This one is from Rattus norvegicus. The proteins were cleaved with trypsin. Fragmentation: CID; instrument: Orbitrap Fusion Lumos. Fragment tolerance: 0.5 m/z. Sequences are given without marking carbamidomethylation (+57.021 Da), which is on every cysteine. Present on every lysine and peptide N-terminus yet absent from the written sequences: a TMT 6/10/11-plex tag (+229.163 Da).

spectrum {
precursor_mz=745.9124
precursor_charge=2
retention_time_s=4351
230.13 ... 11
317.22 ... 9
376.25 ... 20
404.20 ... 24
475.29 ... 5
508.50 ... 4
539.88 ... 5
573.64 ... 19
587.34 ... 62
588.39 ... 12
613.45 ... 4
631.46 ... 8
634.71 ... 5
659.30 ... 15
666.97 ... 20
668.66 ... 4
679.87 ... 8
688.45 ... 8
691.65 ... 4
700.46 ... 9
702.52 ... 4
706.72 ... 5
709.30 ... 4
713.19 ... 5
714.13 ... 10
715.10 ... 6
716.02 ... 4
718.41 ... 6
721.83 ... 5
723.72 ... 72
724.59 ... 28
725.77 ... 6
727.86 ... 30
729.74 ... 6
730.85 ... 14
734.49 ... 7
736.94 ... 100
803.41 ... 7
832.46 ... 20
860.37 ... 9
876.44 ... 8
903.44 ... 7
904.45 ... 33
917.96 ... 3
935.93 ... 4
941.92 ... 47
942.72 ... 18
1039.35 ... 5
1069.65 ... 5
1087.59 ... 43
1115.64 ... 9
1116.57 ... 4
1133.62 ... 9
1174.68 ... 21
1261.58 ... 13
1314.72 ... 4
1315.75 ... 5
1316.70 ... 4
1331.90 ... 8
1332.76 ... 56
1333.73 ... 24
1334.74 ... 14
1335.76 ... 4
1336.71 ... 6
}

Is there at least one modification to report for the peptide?
No, none to report.

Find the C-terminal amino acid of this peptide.
That is lysine (K).

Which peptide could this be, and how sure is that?
SSPSASGTPNK [99%]

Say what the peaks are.
b1 317.22 | y1 or a2 376.25 | b2 404.20 | y3 587.34 | b5 659.30 | y4 688.45 | a6 718.41 | p-H2O^2+ 736.94 | b7 803.41 | y6 832.46 | a8 876.44 | y7 903.44 | b8 904.45 | y9-H2O 1069.65 | y9 1087.59 | b10 1115.64 | b10 isotope 1116.57 | y10 1174.68

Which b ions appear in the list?
b1, b2, b5, b7, b8 and b10.

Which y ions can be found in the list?
y3, y4, y6, y7, y9 and y10.